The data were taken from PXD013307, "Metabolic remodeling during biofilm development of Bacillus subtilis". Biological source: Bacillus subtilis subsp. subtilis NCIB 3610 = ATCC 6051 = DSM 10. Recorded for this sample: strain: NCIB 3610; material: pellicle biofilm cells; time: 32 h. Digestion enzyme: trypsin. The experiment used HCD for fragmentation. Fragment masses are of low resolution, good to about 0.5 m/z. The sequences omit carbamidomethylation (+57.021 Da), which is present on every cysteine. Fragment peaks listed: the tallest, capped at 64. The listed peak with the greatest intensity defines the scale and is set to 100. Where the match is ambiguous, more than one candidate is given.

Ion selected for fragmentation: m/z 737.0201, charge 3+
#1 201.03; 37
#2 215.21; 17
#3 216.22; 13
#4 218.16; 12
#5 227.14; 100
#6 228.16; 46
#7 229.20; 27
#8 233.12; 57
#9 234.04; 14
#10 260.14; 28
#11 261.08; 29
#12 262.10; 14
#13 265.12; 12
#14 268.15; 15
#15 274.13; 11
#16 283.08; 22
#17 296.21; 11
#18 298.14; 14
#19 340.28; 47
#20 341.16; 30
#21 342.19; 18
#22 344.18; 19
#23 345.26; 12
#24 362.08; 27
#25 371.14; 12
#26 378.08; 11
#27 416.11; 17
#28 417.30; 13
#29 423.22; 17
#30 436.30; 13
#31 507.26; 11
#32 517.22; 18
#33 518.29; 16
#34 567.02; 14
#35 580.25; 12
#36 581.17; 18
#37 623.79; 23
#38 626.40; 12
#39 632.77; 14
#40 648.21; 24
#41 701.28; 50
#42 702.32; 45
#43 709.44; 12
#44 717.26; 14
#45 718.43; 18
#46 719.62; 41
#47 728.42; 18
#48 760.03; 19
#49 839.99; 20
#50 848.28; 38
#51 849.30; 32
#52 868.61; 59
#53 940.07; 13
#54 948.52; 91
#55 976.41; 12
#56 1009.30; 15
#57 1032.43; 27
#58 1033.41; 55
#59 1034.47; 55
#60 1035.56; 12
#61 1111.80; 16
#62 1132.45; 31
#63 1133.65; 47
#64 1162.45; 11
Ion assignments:
y2 260.14
y7++ 423.22
y12++ 709.44
y13++ 760.03
y13+++ 507.26
y14++ 839.99
y15++ 868.61
y16++ 948.52
y16+++ 632.77
b2 201.03
y3-H2O 371.14
b3-H2O 296.21
First choice: EAICGCTTLSRDEVVEEIK
Certainty: 0.99
Theoretical neutral mass: 2208.0402 Da; Precursor error: -0.8 ppm; Explained intensity: 20%; Organism: Bacillus subtilis